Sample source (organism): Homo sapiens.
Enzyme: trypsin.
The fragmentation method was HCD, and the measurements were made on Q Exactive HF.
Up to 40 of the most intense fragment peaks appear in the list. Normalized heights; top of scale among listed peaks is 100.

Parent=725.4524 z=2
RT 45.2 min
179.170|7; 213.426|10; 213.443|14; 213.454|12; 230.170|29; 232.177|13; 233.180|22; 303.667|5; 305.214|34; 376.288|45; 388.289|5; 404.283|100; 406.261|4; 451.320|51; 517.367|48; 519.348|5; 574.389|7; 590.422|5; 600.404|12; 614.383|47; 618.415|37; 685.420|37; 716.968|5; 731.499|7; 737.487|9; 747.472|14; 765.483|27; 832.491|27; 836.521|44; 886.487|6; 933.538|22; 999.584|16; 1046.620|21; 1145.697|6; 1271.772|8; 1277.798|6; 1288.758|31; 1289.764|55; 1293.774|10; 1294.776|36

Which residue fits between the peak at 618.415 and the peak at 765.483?
A difference of 147.068 is observed; it matches phenylalanine (F), residue mass 147.068.

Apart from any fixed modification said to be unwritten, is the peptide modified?
Yes, the following: a TMTpro tag on the N-terminus and a TMTpro tag on K7.

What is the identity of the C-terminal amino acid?
Lysine (K).

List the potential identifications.
* [TMTpro]-VLTFAYK[TMTpro] [99%]

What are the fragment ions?
y1 +K[TMTpro] 451.320 | y2 +Y 614.383 | y3 +A 685.420 | y4 +F 832.491 | y5 +T 933.538 | y6 +L 1046.620 | b1 +[TMTpro]-V 404.283 | b2 +L 517.367 | b3 +T 618.415 | b4 +F 765.483 | b5 +A 836.521 | b6 +Y 999.584 | b3-18 600.404 | b4-18 747.472 | a1 376.288 | a3 590.422 | a4 737.487 | whole tag 305.214

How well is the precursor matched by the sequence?
The deviation from the calculated m/z of 725.4517 is +1.0 ppm.